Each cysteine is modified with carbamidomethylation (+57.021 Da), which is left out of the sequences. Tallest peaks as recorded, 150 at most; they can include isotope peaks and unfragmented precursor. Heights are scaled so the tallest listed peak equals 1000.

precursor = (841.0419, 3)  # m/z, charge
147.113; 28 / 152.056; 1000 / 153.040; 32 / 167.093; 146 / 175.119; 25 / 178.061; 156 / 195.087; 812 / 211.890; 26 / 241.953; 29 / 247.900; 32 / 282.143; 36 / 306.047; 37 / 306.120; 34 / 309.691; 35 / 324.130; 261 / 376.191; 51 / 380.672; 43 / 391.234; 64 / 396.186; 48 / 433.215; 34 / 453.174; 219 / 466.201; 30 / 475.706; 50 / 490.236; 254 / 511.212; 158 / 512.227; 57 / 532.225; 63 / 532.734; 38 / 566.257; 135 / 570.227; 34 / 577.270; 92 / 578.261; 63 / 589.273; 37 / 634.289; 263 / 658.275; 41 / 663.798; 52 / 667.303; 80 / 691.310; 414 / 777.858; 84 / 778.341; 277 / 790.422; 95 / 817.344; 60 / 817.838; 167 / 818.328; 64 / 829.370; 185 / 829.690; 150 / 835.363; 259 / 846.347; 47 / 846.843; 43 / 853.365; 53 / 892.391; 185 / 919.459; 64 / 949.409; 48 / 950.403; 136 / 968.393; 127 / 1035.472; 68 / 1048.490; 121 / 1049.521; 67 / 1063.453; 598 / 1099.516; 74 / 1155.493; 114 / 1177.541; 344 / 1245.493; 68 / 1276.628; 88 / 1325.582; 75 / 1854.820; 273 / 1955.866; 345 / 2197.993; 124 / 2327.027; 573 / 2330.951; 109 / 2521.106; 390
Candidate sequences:
1. GHEELTGEDYNVEEEGDRAPFK	99%
Elemental formula: C107H157N29O42
Matched intensity: 49%
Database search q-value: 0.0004
Source protein: Large ribosomal subunit protein uL18 (rpl-5, P49405)
Position in protein: 121-142
Taxon: Caenorhabditis elegans
Measured neutral mass: 2520.104 Da
Ion assignments: 147.113 [y1], 391.234 [y3], 309.691 [y5^2], 790.422 [y7], 919.459 [y8], 1048.490 [y9], 1177.541 [y10], 589.273 [y10^2], 1276.628 [y11], 1854.820 [y16], 1955.866 [y17], 2197.993 [y19], 1099.516 [y19^2], 2327.027 [y20], 195.087 [b2], 324.130 [b3], 453.174 [b4], 566.257 [b5], 667.303 [b6], 853.365 [b8], 968.393 [b9], 1245.493 [b11], 1155.493 [y20-NH3^2], 306.120 [b3-H2O], 950.403 [b9-H2O], 167.093 [a2], 835.363 [precursor-NH3^3], 2521.106 [precursor]

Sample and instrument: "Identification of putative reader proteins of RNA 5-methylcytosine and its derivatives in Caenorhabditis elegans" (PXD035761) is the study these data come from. Organism(s): Caenorhabditis elegans. Conditions of this sample: material: whole worm lysate, RNA bait pulldown; time: gravid adult; medium: NGM plates with E. coli HB101. Peptides were produced with trypsin as the protease. Measured on Q Exactive. Multiply charged fragments may be listed at their singly charged m/z, since the data were charge-deconvoluted.